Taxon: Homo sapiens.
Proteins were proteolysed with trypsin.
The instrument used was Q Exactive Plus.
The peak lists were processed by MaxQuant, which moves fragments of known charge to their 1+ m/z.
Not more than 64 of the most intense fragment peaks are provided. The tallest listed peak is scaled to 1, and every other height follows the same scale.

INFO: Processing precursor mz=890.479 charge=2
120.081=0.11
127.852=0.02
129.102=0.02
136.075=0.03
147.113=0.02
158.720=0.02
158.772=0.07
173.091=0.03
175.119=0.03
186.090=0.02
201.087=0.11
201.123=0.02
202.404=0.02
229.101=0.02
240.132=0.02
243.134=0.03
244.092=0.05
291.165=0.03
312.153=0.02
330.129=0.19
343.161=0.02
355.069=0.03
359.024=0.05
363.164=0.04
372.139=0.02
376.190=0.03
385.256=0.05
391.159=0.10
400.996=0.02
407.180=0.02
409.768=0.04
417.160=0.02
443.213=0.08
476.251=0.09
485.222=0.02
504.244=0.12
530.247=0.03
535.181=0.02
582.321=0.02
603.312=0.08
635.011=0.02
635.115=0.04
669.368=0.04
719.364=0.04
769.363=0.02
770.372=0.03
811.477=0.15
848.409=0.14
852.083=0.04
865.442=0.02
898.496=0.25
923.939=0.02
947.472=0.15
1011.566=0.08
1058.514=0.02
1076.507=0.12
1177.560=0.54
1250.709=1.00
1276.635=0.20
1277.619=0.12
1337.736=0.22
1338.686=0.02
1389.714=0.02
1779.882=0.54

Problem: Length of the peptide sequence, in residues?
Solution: Length: 17 residues.

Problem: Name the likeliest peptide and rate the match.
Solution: {"AEELSPAALSPSLEPIR": "99%"}

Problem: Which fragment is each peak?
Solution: 1250.709: y12, 898.496: y8, 1337.736: y13, 330.129: b3, 811.477: y7, 201.087: b2, 443.213: b4, 385.256: y3, 669.368: y13^2, 173.091: a2, 530.247: b5, 243.134: internal EL, 175.119: y1, 201.123: internal LS, 769.363: b8, 240.132: internal PAA

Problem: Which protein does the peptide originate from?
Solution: Rho guanine nucleotide exchange factor 5 (ARHGEF5, Q12774), residues 441 to 457.

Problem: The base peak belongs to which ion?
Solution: The peak at m/z 1250.709 is the ion y12, which here means the last 12 residues (PAALSPSLEPIR), charge 1+.